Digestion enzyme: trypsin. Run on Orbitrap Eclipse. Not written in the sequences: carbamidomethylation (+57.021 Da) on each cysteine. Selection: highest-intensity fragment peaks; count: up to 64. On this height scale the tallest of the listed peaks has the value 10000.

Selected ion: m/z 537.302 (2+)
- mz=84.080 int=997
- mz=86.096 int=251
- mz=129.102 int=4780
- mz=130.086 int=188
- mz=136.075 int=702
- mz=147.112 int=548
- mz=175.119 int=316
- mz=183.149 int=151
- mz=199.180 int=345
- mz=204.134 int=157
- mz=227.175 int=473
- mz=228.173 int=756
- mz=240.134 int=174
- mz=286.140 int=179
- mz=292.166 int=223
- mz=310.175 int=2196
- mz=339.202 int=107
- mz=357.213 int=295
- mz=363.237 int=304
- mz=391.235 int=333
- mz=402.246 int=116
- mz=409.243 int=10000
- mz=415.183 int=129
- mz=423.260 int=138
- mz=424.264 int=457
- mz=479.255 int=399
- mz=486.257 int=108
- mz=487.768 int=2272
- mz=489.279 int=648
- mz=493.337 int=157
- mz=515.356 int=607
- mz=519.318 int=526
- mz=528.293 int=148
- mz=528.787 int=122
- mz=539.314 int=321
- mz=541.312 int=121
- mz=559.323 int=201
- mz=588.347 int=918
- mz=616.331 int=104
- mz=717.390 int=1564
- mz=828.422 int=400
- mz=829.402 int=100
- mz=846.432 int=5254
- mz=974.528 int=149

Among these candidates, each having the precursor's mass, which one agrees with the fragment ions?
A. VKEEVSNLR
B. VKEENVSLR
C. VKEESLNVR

A fits best. Totals of matched b and y ions: 11 for A, 9 for B and 9 for C.

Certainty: 99%
Fragment ions:
mz,ion
84.080,imm(K-NH3)
86.096,imm(L/I)
175.119,y1
228.173,b2
339.202,b3-H2O
357.213,b3
402.246,y3
479.255,y8-NH3²⁺
486.257,b4
487.768,y8²⁺
489.279,y4
528.293,precursor-H2O²⁺
528.787,precursor-NH3²⁺
588.347,y5
717.390,y6
828.422,y7-H2O
829.402,y7-NH3
846.432,y7
974.528,y8